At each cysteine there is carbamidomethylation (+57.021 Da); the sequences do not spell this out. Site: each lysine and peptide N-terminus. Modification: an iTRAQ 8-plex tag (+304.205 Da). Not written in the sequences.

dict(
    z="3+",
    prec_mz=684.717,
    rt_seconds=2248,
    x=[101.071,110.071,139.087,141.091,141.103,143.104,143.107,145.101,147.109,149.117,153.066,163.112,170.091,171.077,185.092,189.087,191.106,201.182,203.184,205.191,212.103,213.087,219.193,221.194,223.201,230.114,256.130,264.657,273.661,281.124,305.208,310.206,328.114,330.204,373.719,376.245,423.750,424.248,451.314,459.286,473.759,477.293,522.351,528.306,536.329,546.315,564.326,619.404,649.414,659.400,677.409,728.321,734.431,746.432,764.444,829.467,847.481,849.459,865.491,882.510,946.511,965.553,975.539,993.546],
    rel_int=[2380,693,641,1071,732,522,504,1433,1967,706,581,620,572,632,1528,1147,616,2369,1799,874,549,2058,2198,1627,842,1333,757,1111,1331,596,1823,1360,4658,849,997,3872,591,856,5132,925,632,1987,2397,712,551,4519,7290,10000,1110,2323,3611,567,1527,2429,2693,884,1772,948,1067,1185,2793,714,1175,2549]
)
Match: ATSISTQLPDDPAK
Estimated confidence: 99%
Chemical formula: C75[13C]14H150N22[15N]2O30
Fragment assignments: 451.314: y_1, 522.351: y_2, 619.404: y_3, 310.206: y_3++, 734.431: y_4, 849.459: y_5, 946.511: y_6, 473.759: y_6++, 376.245: b_1, 477.293: b_2, 564.326: b_3, 677.409: b_4, 764.444: b_5, 865.491: b_6, 993.546: b_7, 459.286: b_2-H2O, 546.315: b_3-H2O, 659.400: b_4-H2O, 746.432: b_5-H2O, 847.481: b_6-H2O, 975.539: b_7-H2O, 536.329: a_3, 649.414: a_4, 965.553: a_7, 171.077: internal-TS-H2O, 185.092: internal-PD-CO, 189.087: internal-TS, 212.103: internal-TQ-H2O, 213.087: internal-PD, 230.114: internal-TQ, 328.114: internal-PDD, 101.071: Q immonium

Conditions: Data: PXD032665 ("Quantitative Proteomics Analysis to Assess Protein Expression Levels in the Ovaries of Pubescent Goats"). Species sampled: Capra hircus. The sample: strain: Anhui white goat; material: ovary; itraq mix: prepubertal and pubertal ovaries. Protease: trypsin. Acquired on Q Exactive HF.